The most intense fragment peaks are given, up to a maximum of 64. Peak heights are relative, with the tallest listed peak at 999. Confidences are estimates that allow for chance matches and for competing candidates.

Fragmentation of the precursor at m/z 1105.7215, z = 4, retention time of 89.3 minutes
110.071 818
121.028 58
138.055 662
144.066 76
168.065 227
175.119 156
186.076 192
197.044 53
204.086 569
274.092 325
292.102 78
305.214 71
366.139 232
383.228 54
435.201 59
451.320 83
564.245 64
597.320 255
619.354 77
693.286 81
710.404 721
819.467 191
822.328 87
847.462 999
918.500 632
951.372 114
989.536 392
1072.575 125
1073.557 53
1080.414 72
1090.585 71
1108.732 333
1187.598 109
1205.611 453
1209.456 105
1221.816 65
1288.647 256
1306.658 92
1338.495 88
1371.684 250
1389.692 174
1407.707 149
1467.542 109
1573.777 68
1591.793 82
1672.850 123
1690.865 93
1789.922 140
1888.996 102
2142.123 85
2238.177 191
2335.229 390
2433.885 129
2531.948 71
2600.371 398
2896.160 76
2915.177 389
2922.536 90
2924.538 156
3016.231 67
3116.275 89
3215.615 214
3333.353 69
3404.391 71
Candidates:
#1 (tmtpro)-YELHAATDTTPSVVVHVC(cam)ES(ph)DQEEEEEEEEEMER	99%
Mods: a TMTpro tag on the N-terminus, carbamidomethylation on C18 and phosphorylation on S20; Theoretical neutral mass: 4418.8528 Da; Precursor mass error: +0.9 ppm; Explained intensity: 61%; Cleavages seen: 23 of 33; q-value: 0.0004; Protein match: Calcipressin-1 (Rcan1, Q6IN33); Taxon: Rattus norvegicus
Peak identities:
b4+	847.46
imm H	110.07
b3+	710.40
b5+	918.50
b8+	1205.61
b6+	989.54
y24-H3PO4+	2915.18
b9-H2O+	1288.65
b2+	597.32
a4+	819.47
b10-H2O+	1389.69
y1+	175.12
b10+	1407.71
b14+	1789.92
y19-H3PO4+	2433.89
b7-H2O+	1072.58
b13-H2O+	1672.85
y7+	951.37
b8-H2O+	1187.60
y11+	1467.54
y9+	1209.46
b15+	1889.00
b13+	1690.87
b9+	1306.66
y10+	1338.50
y6+	822.33
b12+	1591.79
y5+	693.29
int. PSVVVH	619.35
y8+	1080.41
b7+	1090.59
cleaved tag	305.21
y29-H3PO4+	3404.39
y28-H3PO4+	3333.35
b12-H2O+	1573.78
y25-H3PO4+	3016.23
y4+	564.25
y3+	435.20
int. PSVV	383.23

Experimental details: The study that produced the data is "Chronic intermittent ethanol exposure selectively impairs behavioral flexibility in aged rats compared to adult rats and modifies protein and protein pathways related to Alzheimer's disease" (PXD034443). Sampled organism(s): Rattus norvegicus. Sample details: material: hippocampus; time: aged (70 weeks old at start); extract: phosphopeptide enrichment; tmt mix: ethanol gavage and water gavage rats; fraction: 4. The proteins were cleaved with trypsin. The mass spectrometer was Q Exactive HF.